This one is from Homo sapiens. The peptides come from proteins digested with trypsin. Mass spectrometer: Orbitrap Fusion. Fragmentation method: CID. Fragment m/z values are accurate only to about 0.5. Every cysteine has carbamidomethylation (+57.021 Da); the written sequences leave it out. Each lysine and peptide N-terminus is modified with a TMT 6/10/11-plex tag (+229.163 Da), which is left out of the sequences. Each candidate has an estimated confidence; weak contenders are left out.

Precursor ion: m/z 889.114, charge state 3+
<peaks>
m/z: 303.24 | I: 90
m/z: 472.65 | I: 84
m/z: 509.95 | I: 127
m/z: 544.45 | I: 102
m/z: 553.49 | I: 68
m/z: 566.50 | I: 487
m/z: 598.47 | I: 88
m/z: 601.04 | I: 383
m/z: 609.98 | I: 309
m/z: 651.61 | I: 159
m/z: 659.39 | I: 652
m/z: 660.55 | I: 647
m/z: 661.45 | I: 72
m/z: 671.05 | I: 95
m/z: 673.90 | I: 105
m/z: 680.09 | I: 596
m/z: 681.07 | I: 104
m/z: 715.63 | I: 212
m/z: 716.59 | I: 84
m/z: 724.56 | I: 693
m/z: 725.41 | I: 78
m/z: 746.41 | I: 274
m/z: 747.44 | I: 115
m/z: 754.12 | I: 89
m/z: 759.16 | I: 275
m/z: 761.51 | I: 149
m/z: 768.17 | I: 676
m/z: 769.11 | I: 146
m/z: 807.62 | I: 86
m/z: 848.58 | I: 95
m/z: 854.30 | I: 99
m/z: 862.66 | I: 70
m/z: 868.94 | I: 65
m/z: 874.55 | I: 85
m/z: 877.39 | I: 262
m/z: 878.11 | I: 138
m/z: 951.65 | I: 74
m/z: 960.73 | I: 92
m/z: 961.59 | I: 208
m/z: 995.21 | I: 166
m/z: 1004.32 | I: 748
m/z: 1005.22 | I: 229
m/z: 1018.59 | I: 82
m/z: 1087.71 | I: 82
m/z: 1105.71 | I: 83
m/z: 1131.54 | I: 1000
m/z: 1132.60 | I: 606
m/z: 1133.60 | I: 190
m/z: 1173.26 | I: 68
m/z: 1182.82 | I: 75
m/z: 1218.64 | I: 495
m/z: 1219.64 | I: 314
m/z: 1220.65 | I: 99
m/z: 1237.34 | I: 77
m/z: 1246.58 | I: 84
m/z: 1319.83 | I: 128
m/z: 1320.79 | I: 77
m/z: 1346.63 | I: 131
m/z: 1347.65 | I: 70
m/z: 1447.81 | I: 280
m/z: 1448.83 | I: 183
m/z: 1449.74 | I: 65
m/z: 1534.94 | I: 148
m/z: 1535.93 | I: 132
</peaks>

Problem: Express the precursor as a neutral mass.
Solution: By the relation M = (m/z − 1.00728) × 3, M is 2664.320 Da.

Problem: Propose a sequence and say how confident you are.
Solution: LSPAYSLGSLTGASPCQSPCVQR (prob. 99%)

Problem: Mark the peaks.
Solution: {"303.24": "y2", "509.95": "b8++", "553.49": "b9++", "566.50": "y9++", "598.47": "b4", "609.98": "y10++ or b10++", "651.61": "b11-H2O++", "659.39": "y5", "673.90": "y12++", "680.09": "b12-H2O++", "715.63": "b13-H2O++ or y13-H2O++", "724.56": "y13++ or b13++", "746.41": "y6", "747.44": "y6 iso1", "759.16": "b14-H2O++", "761.51": "b5", "768.17": "b14++", "807.62": "b15-H2O++", "848.58": "b6", "874.55": "y7", "951.65": "b17-H2O++", "960.73": "b17++", "961.59": "b7", "995.21": "b18-H2O++", "1004.32": "b18++", "1018.59": "b8", "1087.71": "b9-H2O", "1105.71": "b9", "1131.54": "y9", "1173.26": "b21-H2O++", "1218.64": "y10", "1219.64": "y10 iso1", "1237.34": "b22-H2O++", "1246.58": "b22++", "1319.83": "b11", "1320.79": "b11 iso1", "1346.63": "y12", "1347.65": "y12 iso1", "1447.81": "b13", "1448.83": "b13 iso1", "1534.94": "b14", "1535.93": "b14 iso1"}

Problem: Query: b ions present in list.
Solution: b4, b5, b6, b7, b8, b9, b11, b13, b14, b17, b18 and b22.

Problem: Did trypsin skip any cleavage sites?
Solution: There are none.

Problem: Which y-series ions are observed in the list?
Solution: y2, y5, y6, y7, y9, y10 and y12.